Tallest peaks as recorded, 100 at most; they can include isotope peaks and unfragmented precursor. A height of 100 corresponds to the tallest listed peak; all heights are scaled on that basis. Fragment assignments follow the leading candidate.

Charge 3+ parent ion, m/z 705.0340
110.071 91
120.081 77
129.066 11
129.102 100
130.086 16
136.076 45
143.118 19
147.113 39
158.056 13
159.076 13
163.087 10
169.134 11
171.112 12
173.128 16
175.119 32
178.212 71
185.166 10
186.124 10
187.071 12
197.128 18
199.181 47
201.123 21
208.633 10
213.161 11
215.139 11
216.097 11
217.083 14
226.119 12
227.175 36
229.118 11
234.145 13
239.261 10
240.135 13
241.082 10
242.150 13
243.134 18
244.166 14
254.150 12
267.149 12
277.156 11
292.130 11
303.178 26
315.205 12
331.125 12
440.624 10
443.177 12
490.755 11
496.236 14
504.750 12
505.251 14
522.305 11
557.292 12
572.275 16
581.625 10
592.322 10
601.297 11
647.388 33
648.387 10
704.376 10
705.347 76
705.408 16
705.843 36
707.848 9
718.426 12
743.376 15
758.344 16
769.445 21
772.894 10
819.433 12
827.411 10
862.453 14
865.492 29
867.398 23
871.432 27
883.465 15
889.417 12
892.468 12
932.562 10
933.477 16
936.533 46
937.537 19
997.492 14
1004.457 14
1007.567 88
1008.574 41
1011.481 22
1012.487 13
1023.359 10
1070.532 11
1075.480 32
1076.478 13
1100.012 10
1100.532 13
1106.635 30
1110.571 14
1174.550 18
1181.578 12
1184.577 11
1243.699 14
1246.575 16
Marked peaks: no assignments
Proposed peptides: unidentified

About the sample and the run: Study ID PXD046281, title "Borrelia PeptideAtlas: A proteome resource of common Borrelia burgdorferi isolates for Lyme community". This one is from Borreliella burgdorferi. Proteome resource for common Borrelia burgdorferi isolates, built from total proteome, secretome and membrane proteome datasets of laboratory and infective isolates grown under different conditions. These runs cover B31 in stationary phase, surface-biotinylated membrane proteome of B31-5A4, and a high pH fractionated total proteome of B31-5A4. Conditions of this sample: run type: fraction series; strain: B31-5A4; extract: total proteome, high pH reversed-phase fractionation; fraction: fraction 7.